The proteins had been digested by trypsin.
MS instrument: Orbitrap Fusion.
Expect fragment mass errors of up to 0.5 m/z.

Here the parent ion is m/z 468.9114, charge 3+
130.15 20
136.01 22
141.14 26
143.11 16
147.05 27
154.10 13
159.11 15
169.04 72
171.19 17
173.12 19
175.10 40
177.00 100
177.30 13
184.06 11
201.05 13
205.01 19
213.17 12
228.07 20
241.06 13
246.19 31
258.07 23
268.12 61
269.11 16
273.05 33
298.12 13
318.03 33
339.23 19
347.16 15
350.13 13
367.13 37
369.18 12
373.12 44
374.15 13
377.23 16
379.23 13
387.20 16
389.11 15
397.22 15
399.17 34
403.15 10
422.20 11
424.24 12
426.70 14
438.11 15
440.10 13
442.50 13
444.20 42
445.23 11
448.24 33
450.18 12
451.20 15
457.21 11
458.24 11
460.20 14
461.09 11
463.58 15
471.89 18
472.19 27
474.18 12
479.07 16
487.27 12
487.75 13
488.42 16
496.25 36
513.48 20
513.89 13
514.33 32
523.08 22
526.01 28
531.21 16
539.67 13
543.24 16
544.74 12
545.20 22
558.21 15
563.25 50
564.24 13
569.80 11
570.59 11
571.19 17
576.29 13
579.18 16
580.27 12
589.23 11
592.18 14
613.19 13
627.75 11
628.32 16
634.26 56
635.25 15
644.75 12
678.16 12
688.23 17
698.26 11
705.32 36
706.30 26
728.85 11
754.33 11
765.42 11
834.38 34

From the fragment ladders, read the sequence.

The precursor is at m/z 468.9114, its charge is 3+, and its neutral mass is 1403.712 Da.

From a start of water plus a proton (19.018), the y ions read from the C-terminal end:
y1 147.05: +128.03 = K/Q
y2 246.19: +99.14 = V
y3 377.23: +131.04 = M
y4 448.24: +71.01 = A
y5 563.25: +115.01 = D
y6 634.26: +71.01 = A
y7 705.32: +71.06 = A
y8 834.38: +129.06 = E
Taking the last y ion from MH+ leaves 570.34 = a gap, not read here

Stepping through the b ions from the N-terminus, beginning from a proton (1.007):
b2 205.01: +204.00 = a gap that could be F + G, or G + M(+15.99)
b4 373.12: +168.11 = a gap that could be A + P
b5 472.19: +99.07 = V

From b 472.19, y 834.38 and the neutral mass: 99.16 = V

That gives <gap 204.00><gap 168.11>VVEAADAMV(K/Q); these steps do not settle the rest.

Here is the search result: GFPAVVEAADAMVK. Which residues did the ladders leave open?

GF accounts for the 204.00 gap (calc. 204.090).
PA accounts for the 168.11 gap (calc. 168.090).
Peptide mass: 1403.712 Da (calculated).

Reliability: 0.99
What each peak is:
- 177.00: a2
- 634.26: y6
- 563.25: y5
- 373.12: b4
- 705.32: y7
- 834.38: y8
- 448.24: y4
- 246.19: y2
- 472.19: b5
- 147.05: y1
- 545.20: y5-H2O
- 205.01: b2
- 571.19: b6 or b12-H2O^2
- 377.23: y3
- 635.25: y6 iso1
- 374.15: b4 iso1
- 564.24: y5 iso1